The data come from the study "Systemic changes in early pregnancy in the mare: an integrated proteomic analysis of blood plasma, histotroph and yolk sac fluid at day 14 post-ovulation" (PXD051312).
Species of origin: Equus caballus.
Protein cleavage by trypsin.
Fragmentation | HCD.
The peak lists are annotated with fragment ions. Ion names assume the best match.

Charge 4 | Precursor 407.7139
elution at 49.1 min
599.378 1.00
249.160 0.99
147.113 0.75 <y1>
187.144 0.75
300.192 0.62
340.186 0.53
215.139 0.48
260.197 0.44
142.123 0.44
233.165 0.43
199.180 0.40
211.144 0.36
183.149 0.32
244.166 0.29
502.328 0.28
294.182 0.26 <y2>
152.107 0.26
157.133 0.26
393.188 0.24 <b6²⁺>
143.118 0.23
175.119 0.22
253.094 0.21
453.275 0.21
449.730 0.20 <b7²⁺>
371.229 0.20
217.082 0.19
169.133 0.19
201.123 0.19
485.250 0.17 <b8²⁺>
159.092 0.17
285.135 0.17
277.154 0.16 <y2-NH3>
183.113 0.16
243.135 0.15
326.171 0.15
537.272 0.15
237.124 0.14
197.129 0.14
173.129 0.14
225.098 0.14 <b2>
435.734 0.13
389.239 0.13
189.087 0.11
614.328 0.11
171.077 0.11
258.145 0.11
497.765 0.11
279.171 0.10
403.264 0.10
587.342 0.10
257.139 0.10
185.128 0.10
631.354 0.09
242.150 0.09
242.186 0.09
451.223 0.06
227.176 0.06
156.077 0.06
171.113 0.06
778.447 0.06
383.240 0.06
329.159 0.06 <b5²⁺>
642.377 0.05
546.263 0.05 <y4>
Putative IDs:
1. HSEFRQLALDHFK | 90%
Mods: none
Monoisotopic mass: 1626.8267 Da
Intensity explained: 14%
Bonds covered: 8 of 12
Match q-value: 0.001